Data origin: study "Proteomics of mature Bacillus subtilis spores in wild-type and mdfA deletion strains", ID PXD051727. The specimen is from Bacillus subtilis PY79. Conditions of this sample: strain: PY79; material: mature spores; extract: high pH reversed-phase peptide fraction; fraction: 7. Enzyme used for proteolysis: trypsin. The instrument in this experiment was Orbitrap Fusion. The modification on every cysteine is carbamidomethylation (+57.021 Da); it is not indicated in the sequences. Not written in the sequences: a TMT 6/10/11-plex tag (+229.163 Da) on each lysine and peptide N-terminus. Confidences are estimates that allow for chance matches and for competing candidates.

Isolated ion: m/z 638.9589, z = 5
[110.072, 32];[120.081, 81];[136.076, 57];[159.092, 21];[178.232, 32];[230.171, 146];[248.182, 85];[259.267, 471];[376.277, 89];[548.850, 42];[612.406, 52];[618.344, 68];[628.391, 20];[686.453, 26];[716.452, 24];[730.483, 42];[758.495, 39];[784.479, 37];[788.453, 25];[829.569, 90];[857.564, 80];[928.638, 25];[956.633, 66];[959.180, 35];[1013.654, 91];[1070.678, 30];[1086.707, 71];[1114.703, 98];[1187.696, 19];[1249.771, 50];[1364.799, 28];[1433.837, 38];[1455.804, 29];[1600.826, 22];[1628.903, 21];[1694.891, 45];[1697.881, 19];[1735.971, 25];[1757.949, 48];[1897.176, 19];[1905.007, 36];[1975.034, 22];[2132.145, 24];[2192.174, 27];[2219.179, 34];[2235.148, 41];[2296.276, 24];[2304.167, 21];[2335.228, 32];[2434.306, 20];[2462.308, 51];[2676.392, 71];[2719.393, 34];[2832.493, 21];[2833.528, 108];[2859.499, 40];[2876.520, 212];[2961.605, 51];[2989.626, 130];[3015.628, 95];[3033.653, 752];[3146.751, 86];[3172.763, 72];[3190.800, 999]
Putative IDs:
1. GKNVVGTYSIEEFVQSLETPRK and a sodium ion in place of a proton (+21.982 Da), position not fixed by the fragments [highly likely]
Organism: Bacillus subtilis
Neutral mass: 3189.758 Da
Annotated peaks: 376.277 = y1; 730.483 = y4; 1187.696 = y8; 1433.837 = y10; 2235.148 = y17; 758.495 = b3; 857.564 = b4; 956.633 = b5; 1013.654 = b6; 1114.703 = b7; 1364.799 = b9; 1628.903 = b11; 1757.949 = b12; 1905.007 = b13; 2132.145 = b15; 2219.179 = b16; 612.406 = y3-NH3; 548.850 = b7-H2O^2; 829.569 = a4; 928.638 = a5; 1086.707 = a7; 120.081 = imm F; 136.076 = imm Y; 230.171 = tag ion